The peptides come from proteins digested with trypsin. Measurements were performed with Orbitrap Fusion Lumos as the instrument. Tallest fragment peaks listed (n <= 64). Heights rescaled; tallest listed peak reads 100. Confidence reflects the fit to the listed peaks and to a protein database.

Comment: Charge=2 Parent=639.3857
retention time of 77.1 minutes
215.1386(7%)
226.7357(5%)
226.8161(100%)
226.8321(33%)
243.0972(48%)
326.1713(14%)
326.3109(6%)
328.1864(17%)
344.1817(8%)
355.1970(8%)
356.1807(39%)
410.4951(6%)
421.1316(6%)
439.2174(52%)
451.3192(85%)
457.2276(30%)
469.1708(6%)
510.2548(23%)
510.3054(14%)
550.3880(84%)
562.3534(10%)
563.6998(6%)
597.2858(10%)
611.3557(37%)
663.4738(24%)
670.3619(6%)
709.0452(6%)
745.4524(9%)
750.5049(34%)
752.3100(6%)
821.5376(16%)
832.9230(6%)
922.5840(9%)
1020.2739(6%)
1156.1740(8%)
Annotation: internal IT at 215.1386, b2 at 243.0972, internal EIT-H2O at 326.1713, a3 at 328.1864, internal EIT at 344.1817, b3 at 356.1807, b4-H2O at 439.2174, y1 at 451.3192, b4 at 457.2276, b5-H2O at 510.2548, y2 at 550.3880, b6-H2O at 597.2858, y3 at 663.4738, y4 at 750.5049, y5 at 821.5376, y6 at 922.5840
Best candidate: (ac)-AEITASLVK(tmtpro)
Assignment confidence: 0.99
PTMs: acetylation on the N-terminus and a TMTpro tag on K9; Molecular formula: C51[13C]7H101N11[15N]2O18; Calculated monoisotopic mass: 1276.7563 Da; Error: +0.4 ppm; Cleavages seen: 7 of 8; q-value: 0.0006